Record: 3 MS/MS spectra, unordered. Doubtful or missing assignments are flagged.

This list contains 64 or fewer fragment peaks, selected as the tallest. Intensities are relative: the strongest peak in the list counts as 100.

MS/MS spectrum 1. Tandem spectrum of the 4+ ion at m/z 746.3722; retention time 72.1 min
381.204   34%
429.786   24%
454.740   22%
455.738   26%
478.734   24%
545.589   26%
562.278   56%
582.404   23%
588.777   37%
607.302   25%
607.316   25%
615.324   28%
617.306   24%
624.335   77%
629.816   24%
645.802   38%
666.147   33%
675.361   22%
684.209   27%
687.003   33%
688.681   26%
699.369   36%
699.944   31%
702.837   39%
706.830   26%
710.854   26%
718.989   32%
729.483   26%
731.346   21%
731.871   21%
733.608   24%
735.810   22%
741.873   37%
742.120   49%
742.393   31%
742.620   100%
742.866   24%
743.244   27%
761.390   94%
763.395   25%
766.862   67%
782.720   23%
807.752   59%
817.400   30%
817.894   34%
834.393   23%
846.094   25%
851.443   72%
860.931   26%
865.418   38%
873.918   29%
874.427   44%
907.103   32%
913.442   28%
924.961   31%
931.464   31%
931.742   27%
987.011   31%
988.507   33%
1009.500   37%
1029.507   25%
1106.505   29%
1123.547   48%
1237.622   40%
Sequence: [Acetyl]-TC[Carbamidomethyl]KMSQLERNIETIINTFHQYSVK
Confidence: 90%
Interpreted peaks:
| m/z | ion |
|---|---|
| 624.34 | y5 |
| 761.39 | y6 |
| 381.20 | y6++ |
| 454.74 | y7++ |
| 1009.50 | y8 |
| 1123.55 | y9 |
| 562.28 | y9++ |
| 675.36 | y11++ |
| 588.78 | b9++ |
| 645.80 | b10++ |
| 766.86 | b12++ |
| 817.40 | b13++ |
| 873.92 | b14++ |
| 607.30 | y5-NH3 |
| 1106.51 | y9-NH3 |
| 865.42 | b14-NH3++ |
| 1029.51 | b17-NH3++ |
| 741.87 | parent-H2O++++ |
| 742.12 | parent-NH3++++ |
| 817.89 | b13++ M+1 |
| 874.43 | b14++ M+1 |

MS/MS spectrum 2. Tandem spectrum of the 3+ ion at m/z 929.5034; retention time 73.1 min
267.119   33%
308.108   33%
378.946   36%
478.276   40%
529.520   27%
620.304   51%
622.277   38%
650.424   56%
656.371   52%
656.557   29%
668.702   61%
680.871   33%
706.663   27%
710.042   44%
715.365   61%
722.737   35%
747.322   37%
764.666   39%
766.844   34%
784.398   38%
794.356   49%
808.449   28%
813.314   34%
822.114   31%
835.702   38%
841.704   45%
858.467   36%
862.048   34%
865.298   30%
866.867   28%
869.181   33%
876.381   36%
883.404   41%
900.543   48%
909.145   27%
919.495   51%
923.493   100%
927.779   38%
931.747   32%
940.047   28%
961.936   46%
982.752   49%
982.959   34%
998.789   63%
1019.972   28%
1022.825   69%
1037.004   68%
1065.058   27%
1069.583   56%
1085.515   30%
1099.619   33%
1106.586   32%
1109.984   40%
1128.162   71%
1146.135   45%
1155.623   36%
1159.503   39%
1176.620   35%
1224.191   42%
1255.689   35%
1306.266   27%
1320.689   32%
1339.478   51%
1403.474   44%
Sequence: SEVTELRRVLQGLEIELQSQLSMK
Confidence: 60%
Interpreted peaks:
| m/z | ion |
|---|---|
| 478.28 | y4 |
| 1176.62 | y10 |
| 656.37 | b11++ |
| 1320.69 | b23++ |
| 1146.14 | b20-H2O++ |
| 923.49 | parent-H2O+++ |

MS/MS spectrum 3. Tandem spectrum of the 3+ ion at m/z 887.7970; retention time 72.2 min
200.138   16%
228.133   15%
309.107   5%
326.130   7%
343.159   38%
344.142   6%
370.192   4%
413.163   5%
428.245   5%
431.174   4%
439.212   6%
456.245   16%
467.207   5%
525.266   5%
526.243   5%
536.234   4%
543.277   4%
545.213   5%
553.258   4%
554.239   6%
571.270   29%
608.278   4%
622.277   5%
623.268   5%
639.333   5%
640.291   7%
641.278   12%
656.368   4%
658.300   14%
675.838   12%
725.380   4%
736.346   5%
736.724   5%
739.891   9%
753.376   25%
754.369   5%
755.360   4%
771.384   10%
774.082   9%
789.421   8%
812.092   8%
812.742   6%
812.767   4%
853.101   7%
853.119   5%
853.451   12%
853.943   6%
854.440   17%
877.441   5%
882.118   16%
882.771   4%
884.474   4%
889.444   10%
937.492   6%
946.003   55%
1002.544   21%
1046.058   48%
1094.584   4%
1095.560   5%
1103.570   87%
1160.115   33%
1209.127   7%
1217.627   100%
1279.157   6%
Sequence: NLDLDSIIAEVKAQYEEIAQRSR
Confidence: 99%
Interpreted peaks:
| m/z | ion |
|---|---|
| 675.84 | y11++ |
| 739.89 | y12++ |
| 789.42 | y13++ |
| 853.94 | y14++ |
| 946.00 | y16++ |
| 1002.54 | y17++ |
| 1046.06 | y18++ |
| 1103.57 | y19++ |
| 1160.12 | y20++ |
| 1217.63 | y21++ |
| 812.09 | y21+++ |
| 228.13 | b2 |
| 343.16 | b3 |
| 456.25 | b4 |
| 571.27 | b5 |
| 658.30 | b6 |
| 771.38 | b7 |
| 884.47 | b8 |
| 326.13 | b3-NH3 |
| 439.21 | b4-NH3 |
| 553.26 | b5-H2O |
| 554.24 | b5-NH3 |
| 640.29 | b6-H2O |
| 641.28 | b6-NH3 |
| 753.38 | b7-H2O |
| 937.49 | b9-H2O |
| 200.14 | a2 |
| 543.28 | a5 |
| 882.12 | parent-NH3+++ |
| 344.14 | internal-DLD |
| 431.17 | internal-DLDS |

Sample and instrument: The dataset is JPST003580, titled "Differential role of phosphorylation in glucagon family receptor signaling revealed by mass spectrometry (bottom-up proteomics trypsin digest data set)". Sample from Homo sapiens. Conditions of this sample: strain: FreeStyle 293-F; material: cells; treatment: vehicle (DMSO); time: 10 min. Proteolysis: trypsin.